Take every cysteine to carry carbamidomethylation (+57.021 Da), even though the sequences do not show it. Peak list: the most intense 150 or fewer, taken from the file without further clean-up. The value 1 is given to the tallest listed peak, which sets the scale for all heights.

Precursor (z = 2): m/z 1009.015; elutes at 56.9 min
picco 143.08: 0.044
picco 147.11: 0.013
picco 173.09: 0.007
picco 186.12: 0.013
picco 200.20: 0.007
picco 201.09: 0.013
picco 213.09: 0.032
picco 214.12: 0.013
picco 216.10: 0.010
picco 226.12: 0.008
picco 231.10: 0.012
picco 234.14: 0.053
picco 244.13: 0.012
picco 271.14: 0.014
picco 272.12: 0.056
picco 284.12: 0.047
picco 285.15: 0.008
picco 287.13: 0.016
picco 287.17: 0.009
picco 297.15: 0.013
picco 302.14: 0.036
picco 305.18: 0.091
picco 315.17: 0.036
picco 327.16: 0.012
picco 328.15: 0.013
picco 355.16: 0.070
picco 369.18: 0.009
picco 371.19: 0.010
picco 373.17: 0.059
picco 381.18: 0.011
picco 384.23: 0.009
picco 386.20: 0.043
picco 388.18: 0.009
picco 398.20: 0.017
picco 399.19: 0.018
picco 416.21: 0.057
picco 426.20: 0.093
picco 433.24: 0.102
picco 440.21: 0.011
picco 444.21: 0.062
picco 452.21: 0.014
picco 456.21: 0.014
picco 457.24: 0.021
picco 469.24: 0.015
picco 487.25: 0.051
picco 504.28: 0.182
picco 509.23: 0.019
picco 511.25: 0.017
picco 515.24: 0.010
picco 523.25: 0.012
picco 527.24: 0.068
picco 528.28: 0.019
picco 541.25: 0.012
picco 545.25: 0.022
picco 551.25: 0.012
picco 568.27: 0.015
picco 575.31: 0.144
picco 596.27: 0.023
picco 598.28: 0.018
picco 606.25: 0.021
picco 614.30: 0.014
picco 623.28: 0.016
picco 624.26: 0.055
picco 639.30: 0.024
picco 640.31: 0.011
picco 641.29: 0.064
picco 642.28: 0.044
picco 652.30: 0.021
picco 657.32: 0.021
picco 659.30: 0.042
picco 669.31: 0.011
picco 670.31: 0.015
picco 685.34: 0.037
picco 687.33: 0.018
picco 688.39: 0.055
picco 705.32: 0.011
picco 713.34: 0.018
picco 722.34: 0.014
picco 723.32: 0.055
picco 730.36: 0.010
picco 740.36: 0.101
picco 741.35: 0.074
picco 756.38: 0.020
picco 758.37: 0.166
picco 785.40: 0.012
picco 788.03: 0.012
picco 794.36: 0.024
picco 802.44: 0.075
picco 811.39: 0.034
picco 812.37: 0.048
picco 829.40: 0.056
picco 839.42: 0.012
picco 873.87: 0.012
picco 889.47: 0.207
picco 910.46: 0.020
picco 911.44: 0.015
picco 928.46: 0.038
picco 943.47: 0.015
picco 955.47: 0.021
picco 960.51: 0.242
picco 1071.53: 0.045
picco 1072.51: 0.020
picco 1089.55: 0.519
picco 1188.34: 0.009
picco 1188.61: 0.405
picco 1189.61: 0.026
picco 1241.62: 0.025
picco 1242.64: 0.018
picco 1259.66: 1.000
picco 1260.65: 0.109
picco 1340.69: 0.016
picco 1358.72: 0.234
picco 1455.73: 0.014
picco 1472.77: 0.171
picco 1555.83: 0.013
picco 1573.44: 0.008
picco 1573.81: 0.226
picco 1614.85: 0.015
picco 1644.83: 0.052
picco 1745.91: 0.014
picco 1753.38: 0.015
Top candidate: AAETATNVAVEASNLAAQASK
Probability: 0.99
Calculated monoisotopic mass: 2016.0124 Da
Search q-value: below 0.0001
Species: Sordaria macrospora
Measured neutral mass: 2016.015 Da
Specificity: one end was not made by the enzyme
Order taken from the database: none
Interpreted peaks: y(13) = 1259.66, y(11) = 1089.55, y(12) = 1188.61, y(10) = 960.51, y(14) = 1358.72, y(16) = 1573.81, y(9) = 889.47, y(5) = 504.28, y(15) = 1472.77, b(8) = 758.37, y(6) = 575.31, y(13) M+1 = 1260.65, y(4) = 433.24, b(8)-18 = 740.36, b(5)-18 = 426.20, y(3) = 305.18, y(8) = 802.44, b(8)-17 = 741.35, b(4)-18 = 355.16, b(6)-18 = 527.24, b(7)-18 = 641.29, b(5) = 444.21, b(4) = 373.17, y(4)-17 = 416.21, b(9) = 829.40, b(3) = 272.12, y(7) = 688.39, y(2) = 234.14, y(17) = 1644.83, y(5)-17 = 487.25, b(9)-17 = 812.37, internal AET-18 = 284.12, y(11)-18 = 1071.53, b(7)-17 = 642.28, b(2) = 143.08, internal ATNV = 386.20, b(7) = 659.30, b(10) = 928.46, internal AET = 302.14, internal TNV = 315.17, b(9)-18 = 811.39, internal ET-18 = 213.09, y(12) M+1 = 1189.61, b(6) = 545.25, b(10)-18 = 910.46, y(11)-17 = 1072.51, internal ATN = 287.13, b(10)-17 = 911.44, y(10)-17 = 943.47, y(18) = 1745.91, y(15)-17 = 1455.73, internal AAQ = 271.14, y(16)-18 = 1555.83, internal AE = 201.09, y(1) = 147.11, internal NV = 214.12, internal NV-28 = 186.12, internal TNV-18 = 297.15, a(3) = 244.13, y(8)-17 = 785.40, internal ET = 231.10, internal AVEA = 371.19, internal TN = 216.10, internal TATN = 388.18, y(3)-18 = 287.17, internal NVA = 285.15, internal TA = 173.09

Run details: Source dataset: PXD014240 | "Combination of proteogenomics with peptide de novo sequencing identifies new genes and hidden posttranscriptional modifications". Sample: Sordaria macrospora. Proteins were proteolysed with trypsin.